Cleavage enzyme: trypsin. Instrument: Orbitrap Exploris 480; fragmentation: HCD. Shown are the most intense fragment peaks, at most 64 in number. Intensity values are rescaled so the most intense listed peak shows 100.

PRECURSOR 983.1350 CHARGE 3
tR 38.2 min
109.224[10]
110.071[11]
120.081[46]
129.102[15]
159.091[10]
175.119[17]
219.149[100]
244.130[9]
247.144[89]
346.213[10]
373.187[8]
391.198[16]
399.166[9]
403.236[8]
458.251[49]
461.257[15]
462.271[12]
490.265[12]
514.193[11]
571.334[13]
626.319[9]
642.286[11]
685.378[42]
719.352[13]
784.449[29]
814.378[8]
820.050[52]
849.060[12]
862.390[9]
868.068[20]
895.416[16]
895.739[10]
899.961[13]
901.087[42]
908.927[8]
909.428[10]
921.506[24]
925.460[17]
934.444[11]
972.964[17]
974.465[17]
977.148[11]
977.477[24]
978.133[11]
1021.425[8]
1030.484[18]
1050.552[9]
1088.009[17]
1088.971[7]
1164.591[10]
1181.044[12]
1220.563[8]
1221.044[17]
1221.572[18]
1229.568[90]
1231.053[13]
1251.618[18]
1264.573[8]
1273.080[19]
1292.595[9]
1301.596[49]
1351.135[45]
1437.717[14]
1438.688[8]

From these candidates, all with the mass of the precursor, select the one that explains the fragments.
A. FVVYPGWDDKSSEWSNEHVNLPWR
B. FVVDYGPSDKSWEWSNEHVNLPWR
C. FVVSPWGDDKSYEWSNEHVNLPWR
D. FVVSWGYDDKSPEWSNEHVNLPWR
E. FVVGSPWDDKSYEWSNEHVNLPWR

Chosen: E (FVVGSPWDDKSYEWSNEHVNLPWR).

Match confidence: 99%
Peak annotations:
110.071  H immonium
120.081  F immonium
159.091  W immonium
175.119  y1+
219.149  a2+
244.130  int DK
247.144  b2+
346.213  b3+
399.166  int PWD
403.236  b4+
458.251  y3+
461.257  y7++
462.271  a5+
490.265  b5+
514.193  int PWDD
571.334  y4+
626.319  y10++
642.286  int PWDDK
685.378  y5+
719.352  y11++
784.449  y6+
868.068  y21+++
901.087  y22+++
908.927  y14++
909.428  y14++ isotope
921.506  y7+
972.964  y15++
1030.484  y16++
1050.552  y8+
1088.009  y17++
1164.591  y9+
1181.044  y18++
1220.563  y19-H2O++
1221.044  y19-NH3++
1229.568  y19++
1251.618  y10+
1264.573  y20-NH3++
1273.080  y20++
1292.595  y21-H2O++
1301.596  y21++
1351.135  y22++
1437.717  y11+